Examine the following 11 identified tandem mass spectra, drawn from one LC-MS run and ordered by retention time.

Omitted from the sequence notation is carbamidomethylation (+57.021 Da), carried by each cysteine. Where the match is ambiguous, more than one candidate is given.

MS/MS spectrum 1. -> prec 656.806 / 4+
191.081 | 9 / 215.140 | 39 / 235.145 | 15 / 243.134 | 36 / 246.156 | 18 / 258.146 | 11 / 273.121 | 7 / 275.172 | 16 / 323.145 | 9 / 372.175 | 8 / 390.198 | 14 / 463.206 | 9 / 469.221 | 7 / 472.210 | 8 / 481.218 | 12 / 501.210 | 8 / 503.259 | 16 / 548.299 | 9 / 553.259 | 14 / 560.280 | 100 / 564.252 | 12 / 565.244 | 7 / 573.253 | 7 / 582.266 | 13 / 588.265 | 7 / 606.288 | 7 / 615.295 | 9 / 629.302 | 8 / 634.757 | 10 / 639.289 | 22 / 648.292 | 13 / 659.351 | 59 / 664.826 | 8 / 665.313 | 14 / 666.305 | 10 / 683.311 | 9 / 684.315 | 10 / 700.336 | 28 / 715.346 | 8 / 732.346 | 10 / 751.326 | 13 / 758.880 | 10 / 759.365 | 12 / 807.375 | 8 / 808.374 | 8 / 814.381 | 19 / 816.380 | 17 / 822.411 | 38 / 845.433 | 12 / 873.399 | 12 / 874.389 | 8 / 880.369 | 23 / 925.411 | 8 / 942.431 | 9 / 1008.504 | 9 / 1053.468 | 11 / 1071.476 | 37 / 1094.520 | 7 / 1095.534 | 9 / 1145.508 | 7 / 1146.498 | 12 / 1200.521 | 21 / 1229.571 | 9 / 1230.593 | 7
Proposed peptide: NKDETYEIDSTVENDSHDGSLKK
Reliability: 90%
Annotated peaks:
1229.571: y11
615.295: y11²⁺
664.826: y12²⁺
715.346: y13²⁺
758.880: y14²⁺
816.380: y15²⁺
588.265: b5
751.326: b6
880.369: b7
606.288: y11-H2O²⁺
807.375: y15-H2O²⁺

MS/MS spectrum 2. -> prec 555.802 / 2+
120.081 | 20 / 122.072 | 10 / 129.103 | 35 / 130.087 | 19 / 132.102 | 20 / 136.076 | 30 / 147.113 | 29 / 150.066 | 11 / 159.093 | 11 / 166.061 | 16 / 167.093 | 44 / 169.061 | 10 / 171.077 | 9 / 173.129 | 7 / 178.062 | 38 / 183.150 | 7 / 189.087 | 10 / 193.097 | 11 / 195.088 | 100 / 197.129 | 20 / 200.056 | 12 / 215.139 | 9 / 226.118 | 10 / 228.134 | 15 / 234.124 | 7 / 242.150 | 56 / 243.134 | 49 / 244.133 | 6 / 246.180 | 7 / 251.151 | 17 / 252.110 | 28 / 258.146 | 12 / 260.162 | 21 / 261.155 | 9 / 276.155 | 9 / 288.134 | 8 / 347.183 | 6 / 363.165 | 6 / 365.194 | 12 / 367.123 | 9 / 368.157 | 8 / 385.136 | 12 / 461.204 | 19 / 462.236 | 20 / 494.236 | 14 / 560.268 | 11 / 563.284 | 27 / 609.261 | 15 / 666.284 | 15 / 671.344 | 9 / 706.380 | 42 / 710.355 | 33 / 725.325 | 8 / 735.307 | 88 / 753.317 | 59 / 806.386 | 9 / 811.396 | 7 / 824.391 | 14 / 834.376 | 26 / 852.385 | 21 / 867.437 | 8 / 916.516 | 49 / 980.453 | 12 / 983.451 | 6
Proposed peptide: GHPLPSFEVK
Reliability: 90%
Annotated peaks:
147.113: y1
246.180: y2
706.380: y6
916.516: y8
195.088: b2
129.103: y1-H2O
130.087: y1-NH3
167.093: a2
461.204: int(PSFE)
671.344: int(PLPSFE)
120.081: imm F
Apparently also in the isolation window: EGDTFTWEK [z=2] - y2 276.155, y3 462.236, y4 563.284, y5 710.355, y6 811.396, y8 983.451

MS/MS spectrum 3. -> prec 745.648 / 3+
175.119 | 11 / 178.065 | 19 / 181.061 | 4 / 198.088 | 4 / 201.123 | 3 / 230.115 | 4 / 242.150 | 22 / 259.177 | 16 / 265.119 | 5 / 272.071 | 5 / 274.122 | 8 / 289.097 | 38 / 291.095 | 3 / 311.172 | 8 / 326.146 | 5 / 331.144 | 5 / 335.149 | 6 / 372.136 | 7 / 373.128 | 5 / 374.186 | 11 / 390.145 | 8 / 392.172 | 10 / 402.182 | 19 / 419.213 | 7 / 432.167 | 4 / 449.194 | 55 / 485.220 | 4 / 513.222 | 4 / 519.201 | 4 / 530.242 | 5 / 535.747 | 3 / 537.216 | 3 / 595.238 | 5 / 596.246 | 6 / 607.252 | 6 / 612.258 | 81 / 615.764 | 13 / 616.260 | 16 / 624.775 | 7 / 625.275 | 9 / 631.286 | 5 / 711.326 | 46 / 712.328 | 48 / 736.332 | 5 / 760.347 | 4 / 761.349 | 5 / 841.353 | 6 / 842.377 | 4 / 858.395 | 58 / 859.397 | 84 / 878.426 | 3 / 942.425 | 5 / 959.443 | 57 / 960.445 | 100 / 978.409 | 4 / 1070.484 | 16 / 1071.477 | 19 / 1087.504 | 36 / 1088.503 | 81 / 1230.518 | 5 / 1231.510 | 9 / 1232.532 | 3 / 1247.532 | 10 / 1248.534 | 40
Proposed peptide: EYTSQNEEYIHMFNNCR
Reliability: 90%
Annotated peaks:
175.119: y1
335.149: y2
449.194: y3
841.353: y6
978.409: y7
432.167: y3-NH3
265.119: a2

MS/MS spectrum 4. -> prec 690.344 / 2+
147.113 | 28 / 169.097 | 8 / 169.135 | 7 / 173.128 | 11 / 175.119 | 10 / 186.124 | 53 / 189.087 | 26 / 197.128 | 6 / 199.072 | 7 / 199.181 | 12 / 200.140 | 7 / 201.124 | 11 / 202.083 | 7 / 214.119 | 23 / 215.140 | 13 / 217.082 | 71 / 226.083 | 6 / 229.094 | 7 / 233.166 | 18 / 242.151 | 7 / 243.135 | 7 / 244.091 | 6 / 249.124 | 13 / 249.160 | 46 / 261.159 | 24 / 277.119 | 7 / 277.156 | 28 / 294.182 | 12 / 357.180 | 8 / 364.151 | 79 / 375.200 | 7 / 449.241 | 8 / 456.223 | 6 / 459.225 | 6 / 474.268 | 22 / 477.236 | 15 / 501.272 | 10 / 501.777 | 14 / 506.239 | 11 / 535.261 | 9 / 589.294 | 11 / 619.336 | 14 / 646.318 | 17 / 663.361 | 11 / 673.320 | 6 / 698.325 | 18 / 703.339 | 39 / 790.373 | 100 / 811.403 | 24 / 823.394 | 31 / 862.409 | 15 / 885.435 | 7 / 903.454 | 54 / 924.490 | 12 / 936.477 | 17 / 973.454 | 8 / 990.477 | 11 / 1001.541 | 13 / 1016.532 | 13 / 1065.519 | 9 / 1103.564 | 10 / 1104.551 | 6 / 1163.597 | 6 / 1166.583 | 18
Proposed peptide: LSNELCQFNVR
Reliability: 90%
Annotated peaks:
175.119: y1
663.361: y5
823.394: y6
936.477: y7
1065.519: y8
201.124: b2
173.128: a2

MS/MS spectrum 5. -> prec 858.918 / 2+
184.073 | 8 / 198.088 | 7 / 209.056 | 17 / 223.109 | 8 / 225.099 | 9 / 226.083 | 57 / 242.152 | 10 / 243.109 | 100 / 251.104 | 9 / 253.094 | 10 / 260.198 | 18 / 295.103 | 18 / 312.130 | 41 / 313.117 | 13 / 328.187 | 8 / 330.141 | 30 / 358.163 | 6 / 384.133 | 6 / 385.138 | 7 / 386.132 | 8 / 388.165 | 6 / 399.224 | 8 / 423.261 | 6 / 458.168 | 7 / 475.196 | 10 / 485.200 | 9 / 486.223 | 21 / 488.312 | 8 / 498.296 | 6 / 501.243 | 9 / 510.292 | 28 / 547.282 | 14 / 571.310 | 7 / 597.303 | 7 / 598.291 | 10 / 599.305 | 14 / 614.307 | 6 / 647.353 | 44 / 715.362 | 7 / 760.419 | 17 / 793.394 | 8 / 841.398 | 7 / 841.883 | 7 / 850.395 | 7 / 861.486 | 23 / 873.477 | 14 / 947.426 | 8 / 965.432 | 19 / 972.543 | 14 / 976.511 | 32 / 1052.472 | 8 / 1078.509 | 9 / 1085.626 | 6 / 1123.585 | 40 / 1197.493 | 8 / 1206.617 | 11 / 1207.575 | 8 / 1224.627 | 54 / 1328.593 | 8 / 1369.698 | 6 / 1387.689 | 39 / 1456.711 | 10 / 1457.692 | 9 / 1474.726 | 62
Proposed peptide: NQSYTFDTIHSYIK
Reliability: 99%
Annotated peaks:
260.198: y2
423.261: y3
510.292: y4
647.353: y5
861.486: y7
976.511: y8
1123.585: y9
1224.627: y10
1387.689: y11
1474.726: y12
243.109: b2
330.141: b3
1206.617: y10-H2O
1456.711: y12-H2O
1457.692: y12-NH3
225.099: b2-H2O
226.083: b2-NH3
312.130: b3-H2O
313.117: b3-NH3
475.196: b4-H2O
1052.472: b9-H2O
223.109: int(SY-CO)
251.104: int(SY)
388.165: int(HSY)
501.243: int(IHSY)

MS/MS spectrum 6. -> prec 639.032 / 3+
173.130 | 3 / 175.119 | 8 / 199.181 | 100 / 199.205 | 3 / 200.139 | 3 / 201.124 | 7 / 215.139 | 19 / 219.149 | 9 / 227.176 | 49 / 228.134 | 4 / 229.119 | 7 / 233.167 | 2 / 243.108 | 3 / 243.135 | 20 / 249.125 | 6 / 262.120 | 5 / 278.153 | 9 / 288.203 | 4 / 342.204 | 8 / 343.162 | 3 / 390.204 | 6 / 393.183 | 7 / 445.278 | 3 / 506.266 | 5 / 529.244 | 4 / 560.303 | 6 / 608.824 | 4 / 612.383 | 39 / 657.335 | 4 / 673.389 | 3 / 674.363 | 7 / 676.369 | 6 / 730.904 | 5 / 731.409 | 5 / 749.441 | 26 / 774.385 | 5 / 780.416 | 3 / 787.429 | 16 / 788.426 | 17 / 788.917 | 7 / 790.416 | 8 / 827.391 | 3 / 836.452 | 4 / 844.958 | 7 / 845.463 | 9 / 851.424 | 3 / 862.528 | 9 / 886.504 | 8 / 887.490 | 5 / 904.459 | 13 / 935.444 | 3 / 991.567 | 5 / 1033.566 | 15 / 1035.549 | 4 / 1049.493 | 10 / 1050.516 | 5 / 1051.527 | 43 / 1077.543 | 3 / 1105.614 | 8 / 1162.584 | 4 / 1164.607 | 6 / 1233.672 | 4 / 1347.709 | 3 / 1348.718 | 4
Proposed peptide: ILLDLNQNEIHPNILR
Reliability: 99%
Annotated peaks:
175.119: y1
288.203: y2
612.383: y5
749.441: y6
862.528: y7
991.567: y8
1105.614: y9
1233.672: y10
1347.709: y11
674.363: y11²⁺
730.904: y12²⁺
844.958: y14²⁺
227.176: b2
608.824: y10-NH3²⁺
836.452: y14-NH3²⁺
1035.549: b9-H2O
199.181: a2
200.139: int(LN-CO)
201.124: int(LD-CO)
215.139: int(EI-CO)
228.134: int(LN)
229.119: int(LD)
243.108: int(NQ)
243.135: int(EI)
342.204: int(LLD)
343.162: int(DLN)
731.409: y12²⁺ iso1
845.463: y14²⁺ iso1
1348.718: y11 iso1
Apparently also in the isolation window: IIFNNGLIDMK [z=2] - y2 278.153, y3 393.183, y4 506.266, y6 676.369, y7 790.416, y8 904.459, y9 1051.527, y10 1164.607

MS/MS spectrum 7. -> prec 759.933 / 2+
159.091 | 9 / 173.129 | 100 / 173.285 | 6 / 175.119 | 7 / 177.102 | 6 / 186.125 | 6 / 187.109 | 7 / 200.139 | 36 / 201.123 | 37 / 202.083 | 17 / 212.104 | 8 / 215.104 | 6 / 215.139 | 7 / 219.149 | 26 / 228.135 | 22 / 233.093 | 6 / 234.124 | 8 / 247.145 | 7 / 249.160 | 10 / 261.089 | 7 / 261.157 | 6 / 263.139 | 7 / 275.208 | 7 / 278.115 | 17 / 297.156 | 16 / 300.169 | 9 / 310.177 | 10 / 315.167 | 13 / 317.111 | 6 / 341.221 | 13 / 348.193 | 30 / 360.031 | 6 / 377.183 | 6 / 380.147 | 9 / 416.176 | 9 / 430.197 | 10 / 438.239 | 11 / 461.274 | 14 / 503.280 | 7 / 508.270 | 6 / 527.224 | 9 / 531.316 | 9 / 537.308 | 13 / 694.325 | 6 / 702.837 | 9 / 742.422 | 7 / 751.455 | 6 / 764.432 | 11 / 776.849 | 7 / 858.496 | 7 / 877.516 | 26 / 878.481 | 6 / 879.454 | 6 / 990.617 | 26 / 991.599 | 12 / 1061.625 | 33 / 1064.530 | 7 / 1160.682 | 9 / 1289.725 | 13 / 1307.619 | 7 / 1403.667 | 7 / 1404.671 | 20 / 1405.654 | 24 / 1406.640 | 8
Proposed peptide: VDSNILINIVQYK
Reliability: 90%
Annotated peaks:
310.177: y2
438.239: y3
537.308: y4
764.432: y6
877.516: y7
990.617: y8
215.104: b2
416.176: b4
187.109: a2

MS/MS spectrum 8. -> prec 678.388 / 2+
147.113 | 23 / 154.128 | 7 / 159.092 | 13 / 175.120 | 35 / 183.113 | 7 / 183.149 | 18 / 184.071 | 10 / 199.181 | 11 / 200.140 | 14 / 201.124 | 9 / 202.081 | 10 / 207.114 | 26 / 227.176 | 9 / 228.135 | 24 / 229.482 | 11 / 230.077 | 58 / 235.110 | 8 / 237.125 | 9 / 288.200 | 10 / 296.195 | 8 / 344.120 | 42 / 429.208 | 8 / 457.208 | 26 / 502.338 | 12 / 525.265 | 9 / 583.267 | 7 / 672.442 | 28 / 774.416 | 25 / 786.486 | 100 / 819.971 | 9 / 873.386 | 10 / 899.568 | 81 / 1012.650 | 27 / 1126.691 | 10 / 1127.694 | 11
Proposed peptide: NDNLINGLTLLR
Reliability: 99%
Annotated peaks:
175.120: y1
288.200: y2
502.338: y4
672.442: y6
786.486: y7
899.568: y8
1012.650: y9
1126.691: y10
230.077: b2
344.120: b3
457.208: b4
202.081: a2
429.208: a4
199.181: int(LI-CO)
200.140: int(NL-CO)
227.176: int(LI)
228.135: int(NL)
1127.694: y10 iso1

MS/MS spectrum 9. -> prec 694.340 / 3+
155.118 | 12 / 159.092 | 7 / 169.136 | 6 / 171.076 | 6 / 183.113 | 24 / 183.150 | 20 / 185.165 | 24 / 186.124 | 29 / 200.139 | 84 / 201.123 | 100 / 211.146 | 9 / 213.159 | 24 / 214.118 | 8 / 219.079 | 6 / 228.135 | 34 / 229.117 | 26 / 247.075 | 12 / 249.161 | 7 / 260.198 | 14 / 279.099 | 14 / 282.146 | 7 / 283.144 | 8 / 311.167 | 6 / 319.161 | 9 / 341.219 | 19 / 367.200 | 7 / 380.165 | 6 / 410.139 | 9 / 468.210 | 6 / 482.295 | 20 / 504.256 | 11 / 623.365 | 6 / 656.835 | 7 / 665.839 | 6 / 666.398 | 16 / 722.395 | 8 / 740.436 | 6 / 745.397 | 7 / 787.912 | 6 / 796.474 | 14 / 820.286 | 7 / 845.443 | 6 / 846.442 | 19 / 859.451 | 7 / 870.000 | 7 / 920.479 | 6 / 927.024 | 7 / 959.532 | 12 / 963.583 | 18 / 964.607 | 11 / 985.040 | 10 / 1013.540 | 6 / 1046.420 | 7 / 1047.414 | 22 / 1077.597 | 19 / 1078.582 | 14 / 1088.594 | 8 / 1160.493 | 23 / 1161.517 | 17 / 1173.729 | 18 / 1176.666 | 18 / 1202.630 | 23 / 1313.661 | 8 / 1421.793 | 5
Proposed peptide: DLYDMLQNELTIQHGYK
Reliability: 99%
Annotated peaks:
367.200: y3
504.256: y4
745.397: y6
846.442: y7
959.532: y8
1088.594: y9
1202.630: y10
665.839: y11²⁺
722.395: y12²⁺
787.912: y13²⁺
229.117: b2
1313.661: y11-NH3
656.835: y11-H2O²⁺
201.123: a2
410.139: int(YDM)

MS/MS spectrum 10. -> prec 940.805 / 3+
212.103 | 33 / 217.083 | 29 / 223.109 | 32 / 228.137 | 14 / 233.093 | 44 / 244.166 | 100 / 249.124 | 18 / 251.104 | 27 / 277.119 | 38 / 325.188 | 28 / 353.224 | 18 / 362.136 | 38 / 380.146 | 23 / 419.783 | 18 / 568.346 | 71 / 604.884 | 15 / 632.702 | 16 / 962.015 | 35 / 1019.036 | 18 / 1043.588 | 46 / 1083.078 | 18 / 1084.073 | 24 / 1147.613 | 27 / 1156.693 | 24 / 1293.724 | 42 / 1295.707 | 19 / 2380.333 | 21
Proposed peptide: YSEFEELNCELLHLGFSALPNLPK
Reliability: 90%
Annotated peaks:
244.166: y2
568.346: y5
1043.588: y10
1293.724: y12
962.015: y17²⁺
1083.078: y19²⁺
1147.613: y20²⁺
251.104: b2
380.146: b3
233.093: b2-H2O
362.136: b3-H2O
223.109: a2
212.103: int(PN)
217.083: int(SE)
228.137: int(LN)
249.124: int(EF-CO)
277.119: int(EF)
325.188: int(LPN)

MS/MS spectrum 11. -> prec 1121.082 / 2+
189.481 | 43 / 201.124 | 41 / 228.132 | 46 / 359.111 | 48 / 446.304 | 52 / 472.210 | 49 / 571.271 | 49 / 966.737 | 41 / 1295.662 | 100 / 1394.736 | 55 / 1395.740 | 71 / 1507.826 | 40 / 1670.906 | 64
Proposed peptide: LDENVYLVDCFTNVISVIK
Reliability: 90%
Annotated peaks:
446.304: y4
1295.662: y11
1394.736: y12
1507.826: y13
1670.906: y14
472.210: b4
571.271: b5
201.124: a2
1395.740: y12 iso1

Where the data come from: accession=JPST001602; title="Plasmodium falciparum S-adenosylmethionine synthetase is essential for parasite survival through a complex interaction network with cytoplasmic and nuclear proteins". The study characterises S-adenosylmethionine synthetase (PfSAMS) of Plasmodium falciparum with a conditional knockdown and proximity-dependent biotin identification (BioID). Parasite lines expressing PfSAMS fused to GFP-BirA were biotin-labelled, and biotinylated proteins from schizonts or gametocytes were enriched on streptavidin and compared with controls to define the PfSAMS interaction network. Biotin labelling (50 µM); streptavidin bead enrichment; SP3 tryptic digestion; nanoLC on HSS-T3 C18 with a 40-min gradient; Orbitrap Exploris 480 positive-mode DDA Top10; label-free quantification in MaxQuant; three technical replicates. Recorded for this sample: organism: Plasmodium falciparum; strain: NF54; extract: streptavidin pull-down of biotinylated proteins; method: nanoLC-MS/MS Orbitrap Exploris 480 DDA positive mode. Enzymatic digestion was performed using trypsin. Fragmented by HCD.